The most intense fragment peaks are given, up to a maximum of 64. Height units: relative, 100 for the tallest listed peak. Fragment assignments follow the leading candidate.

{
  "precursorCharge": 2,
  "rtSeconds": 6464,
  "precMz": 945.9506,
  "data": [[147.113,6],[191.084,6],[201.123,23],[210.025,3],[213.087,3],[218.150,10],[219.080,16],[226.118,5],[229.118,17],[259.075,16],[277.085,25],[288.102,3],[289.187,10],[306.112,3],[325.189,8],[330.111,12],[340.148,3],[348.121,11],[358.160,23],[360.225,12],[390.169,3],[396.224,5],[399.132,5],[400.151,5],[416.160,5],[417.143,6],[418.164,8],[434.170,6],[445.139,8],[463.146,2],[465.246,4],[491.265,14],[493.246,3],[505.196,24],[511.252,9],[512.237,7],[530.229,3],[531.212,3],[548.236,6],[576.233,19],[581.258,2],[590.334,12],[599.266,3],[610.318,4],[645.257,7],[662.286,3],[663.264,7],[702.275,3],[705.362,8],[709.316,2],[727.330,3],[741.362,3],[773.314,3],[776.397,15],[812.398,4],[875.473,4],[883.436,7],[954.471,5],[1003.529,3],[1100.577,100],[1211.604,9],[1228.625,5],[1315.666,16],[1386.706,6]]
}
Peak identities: 147.113 y1, 218.150 y2, 289.187 y3, 360.225 y4, 491.265 y5, 590.334 y6, 705.362 y7, 776.397 y8, 875.473 y9, 1003.529 y10, 1100.577 y11, 1315.666 y13, 1386.706 y14, 229.118 b2, 358.160 b3, 505.196 b4, 576.233 b5, 663.264 b6, 1211.604 y12-NH3, 340.148 b3-H2O, 512.237 b5-CH4SO, 599.266 b6-CH4SO, 645.257 b6-H2O, 727.330 b7-CH4SO, 773.314 b7-H2O, 201.123 a2, 548.236 a5, 191.084 internal-M(+15.99)A-CO, 219.080 internal-M(+15.99)A, 226.118 internal-QP, 259.075 internal-EM(+15.99)-H2O, 277.085 internal-EM(+15.99), 288.102 internal-M(+15.99)AS-H2O, 306.112 internal-M(+15.99)AS, 325.189 internal-PQV, 330.111 internal-EM(+15.99)A-H2O, 348.121 internal-EM(+15.99)A, 390.169 internal-IEM(+15.99), 396.224 internal-PQVA, 434.170 internal-M(+15.99)ASQ, 511.252 internal-PQVAD, 610.318 internal-PQVADV
Candidate sequences:
- DIEM(+15.99)ASQPQVADVMAAAK - confident
Error: +0.2 ppm
Explained intensity: 85%
Source protein: Pyruvate dehydrogenase E1 component subunit beta (LtaPh_2518000, A0A640KP99)
Location: 329-346
Protein's organism: Leishmania tarentolae
Measured neutral mass: 1889.887 Da
Order not shown by the fragments: D1-I2

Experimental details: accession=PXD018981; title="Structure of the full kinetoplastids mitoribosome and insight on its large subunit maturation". The study covers Leishmania tarentolae and Trypanosoma cruzi cruzi. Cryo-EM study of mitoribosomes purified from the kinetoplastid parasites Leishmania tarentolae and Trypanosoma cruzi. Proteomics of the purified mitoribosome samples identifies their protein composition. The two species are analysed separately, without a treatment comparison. Protease for the digest: trypsin. Data were collected on Q Exactive.